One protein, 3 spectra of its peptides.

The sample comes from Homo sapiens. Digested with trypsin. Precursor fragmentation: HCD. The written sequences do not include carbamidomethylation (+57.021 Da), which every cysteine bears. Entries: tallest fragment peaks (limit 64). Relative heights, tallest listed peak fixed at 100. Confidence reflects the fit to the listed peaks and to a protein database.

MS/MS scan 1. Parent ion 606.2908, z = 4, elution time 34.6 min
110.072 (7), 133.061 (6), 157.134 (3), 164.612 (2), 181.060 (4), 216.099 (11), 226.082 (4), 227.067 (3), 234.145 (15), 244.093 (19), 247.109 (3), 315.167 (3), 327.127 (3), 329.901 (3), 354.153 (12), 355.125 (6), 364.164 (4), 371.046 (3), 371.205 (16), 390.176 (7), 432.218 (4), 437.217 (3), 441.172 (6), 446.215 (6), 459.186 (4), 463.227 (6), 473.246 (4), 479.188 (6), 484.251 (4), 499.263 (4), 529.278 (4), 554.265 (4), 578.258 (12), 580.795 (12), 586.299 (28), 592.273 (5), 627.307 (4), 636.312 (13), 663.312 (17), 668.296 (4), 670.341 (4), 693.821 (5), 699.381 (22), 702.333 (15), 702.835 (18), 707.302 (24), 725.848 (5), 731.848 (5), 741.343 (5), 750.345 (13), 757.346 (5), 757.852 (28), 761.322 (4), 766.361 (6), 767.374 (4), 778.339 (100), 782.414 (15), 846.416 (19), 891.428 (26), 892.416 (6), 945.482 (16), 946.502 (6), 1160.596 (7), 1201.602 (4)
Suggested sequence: DPEHVEALQDQSQVM(+15.99)LSQHSK (99%)
Fragment matches: 234.145 is y2+ +SK | 371.205 is y3+ +H | 499.263 is y4+ +Q | 586.299 is y5+ +S | 699.381 is y6+ +L | 846.416 is y7+ +M(+15.99) | 945.482 is y8+ +V | 473.246 is y8++ | 580.795 is y10++ +SQ | 702.333 is y12++ +DQ | 766.361 is y13++ +Q | 479.188 is b4+ | 578.258 is b5+ +V | 707.302 is b6+ +E | 354.153 is b6++ | 778.339 is b7+ +A | 891.428 is b8+ +L | 446.215 is b8++ | 782.414 is y7-CH4SO+ | 636.312 is y11-NH3++ | 693.821 is y12-NH3++ | 757.852 is y13-NH3++ | 750.345 is a7+ | 216.099 is int. QS | 244.093 is int. QD | 315.167 is int. SQV | 364.164 is int. PEH | 437.217 is int. HVEA | 459.186 is int. QDQS | 592.273 is int. PEHVE | 663.312 is int. PEHVEA | 110.072 is Imm-H | 702.835 is y12++ isotope

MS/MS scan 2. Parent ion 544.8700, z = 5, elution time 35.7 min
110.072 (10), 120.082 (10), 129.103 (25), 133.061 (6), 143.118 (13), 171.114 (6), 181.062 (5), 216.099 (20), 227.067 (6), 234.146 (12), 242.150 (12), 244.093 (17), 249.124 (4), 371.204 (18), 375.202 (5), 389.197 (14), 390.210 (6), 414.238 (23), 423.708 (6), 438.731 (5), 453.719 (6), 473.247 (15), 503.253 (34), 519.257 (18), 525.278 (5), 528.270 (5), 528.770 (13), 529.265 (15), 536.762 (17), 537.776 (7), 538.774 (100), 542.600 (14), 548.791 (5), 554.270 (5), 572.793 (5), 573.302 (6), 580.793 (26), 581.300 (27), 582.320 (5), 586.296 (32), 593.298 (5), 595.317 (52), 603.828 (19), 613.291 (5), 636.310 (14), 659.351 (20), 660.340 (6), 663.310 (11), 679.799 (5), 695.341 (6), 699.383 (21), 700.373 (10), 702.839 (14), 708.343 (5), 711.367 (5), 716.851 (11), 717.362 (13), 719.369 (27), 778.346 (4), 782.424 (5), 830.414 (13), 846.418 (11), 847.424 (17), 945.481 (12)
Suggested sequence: GLKDPEHVEALQDQSQVM(+15.99)LSQHSK (90%)
Fragment matches: 234.146 is y2+ +SK | 371.204 is y3+ +H | 586.296 is y5+ +SQ | 699.383 is y6+ +L | 846.418 is y7+ +M(+15.99) | 423.708 is y7++ | 945.481 is y8+ +V | 473.247 is y8++ | 580.793 is y10++ +SQ | 171.114 is b2+ +GL | 414.238 is b4+ +KD | 389.197 is b7++ +PEH | 438.731 is b8++ +V | 503.253 is b9++ +E | 538.774 is b10++ +A | 595.317 is b11++ +L | 659.351 is b12++ +Q | 716.851 is b13++ +D | 129.103 is y1-H2O+ | 528.270 is y9-H2O++ | 528.770 is y9-NH3++ | 548.791 is y10-CH4SO++ | 636.310 is y11-NH3++ | 708.343 is b13-NH3++ | 143.118 is a2+ | 216.099 is int. QS | 242.150 is int. LQ | 244.093 is int. QD | 663.310 is int. PEHVEA | 110.072 is Imm-H | 581.300 is y10++ isotope

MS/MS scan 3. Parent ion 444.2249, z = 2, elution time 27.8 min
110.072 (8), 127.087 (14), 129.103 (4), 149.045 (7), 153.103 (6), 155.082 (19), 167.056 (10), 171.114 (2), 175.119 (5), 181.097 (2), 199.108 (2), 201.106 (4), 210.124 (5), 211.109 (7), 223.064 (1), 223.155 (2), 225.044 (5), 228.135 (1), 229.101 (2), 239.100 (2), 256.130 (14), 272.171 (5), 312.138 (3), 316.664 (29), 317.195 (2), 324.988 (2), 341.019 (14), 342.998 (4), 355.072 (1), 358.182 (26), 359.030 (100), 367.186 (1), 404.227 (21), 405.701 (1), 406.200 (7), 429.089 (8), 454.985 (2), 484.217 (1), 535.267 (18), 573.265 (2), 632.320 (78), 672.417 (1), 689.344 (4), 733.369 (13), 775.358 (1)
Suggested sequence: GPTPMSAAR (99%)
Fragment matches: 175.119 is y1+ +R | 317.195 is y3+ +AA | 404.227 is y4+ +S | 535.267 is y5+ +M | 632.320 is y6+ +P | 316.664 is y6++ | 733.369 is y7+ +T | 367.186 is y7++ | 155.082 is b2+ +GP | 256.130 is b3+ +T | 358.182 is y7-H2O++ | 127.087 is a2+ | 228.135 is a3+ | 171.114 is int. PT-CO | 181.097 is int. PT-H2O | 199.108 is int. PT | 201.106 is int. PM-CO | 229.101 is int. PM

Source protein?
Photoreceptor-specific nuclear receptor (NR2E3, Q9Y5X4).

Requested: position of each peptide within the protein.
GPTPMSAAR (159-167), GLKDPEHVEALQDQSQVMLSQHSK (335-358), DPEHVEALQDQSQVMLSQHSK (338-358).

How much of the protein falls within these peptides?
Out of 410 residues, 33; that is 8%.